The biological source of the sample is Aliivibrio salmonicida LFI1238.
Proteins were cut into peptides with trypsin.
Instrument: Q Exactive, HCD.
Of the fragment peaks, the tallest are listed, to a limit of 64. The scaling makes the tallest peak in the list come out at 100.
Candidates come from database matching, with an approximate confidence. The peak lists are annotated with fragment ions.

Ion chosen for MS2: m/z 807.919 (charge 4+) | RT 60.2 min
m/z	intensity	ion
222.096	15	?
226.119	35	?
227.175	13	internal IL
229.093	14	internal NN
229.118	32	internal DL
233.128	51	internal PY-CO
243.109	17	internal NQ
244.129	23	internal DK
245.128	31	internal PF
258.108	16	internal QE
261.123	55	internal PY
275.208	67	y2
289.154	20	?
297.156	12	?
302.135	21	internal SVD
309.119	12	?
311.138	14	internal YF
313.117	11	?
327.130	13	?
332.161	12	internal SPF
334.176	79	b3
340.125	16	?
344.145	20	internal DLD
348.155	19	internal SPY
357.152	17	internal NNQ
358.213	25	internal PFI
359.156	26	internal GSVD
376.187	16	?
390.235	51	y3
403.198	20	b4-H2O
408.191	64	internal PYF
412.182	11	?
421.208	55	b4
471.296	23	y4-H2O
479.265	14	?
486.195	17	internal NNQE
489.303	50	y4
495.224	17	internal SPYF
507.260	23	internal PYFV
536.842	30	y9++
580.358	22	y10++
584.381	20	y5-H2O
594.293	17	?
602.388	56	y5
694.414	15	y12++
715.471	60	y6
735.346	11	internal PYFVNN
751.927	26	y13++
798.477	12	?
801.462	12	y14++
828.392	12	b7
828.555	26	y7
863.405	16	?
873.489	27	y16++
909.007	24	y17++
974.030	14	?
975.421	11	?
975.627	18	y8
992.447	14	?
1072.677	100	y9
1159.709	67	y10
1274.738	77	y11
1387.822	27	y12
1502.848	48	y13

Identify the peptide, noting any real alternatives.
GYLSPYFVNNQEAGSVDLDSPFILLVDKK
Probability correct: 99%

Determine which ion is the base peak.
m/z 1072.677 is identified as y9, representing the last 9 residues (PFILLVDKK), charge 1+.

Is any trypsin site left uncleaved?
Count: 1. Location: after K28.

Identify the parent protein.
Chaperonin GroEL (groL1, B6ENX0), residues 198 to 226.

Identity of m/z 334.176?
m/z 334.176 is identified as b3, representing the first 3 residues (GYL), charge 1+.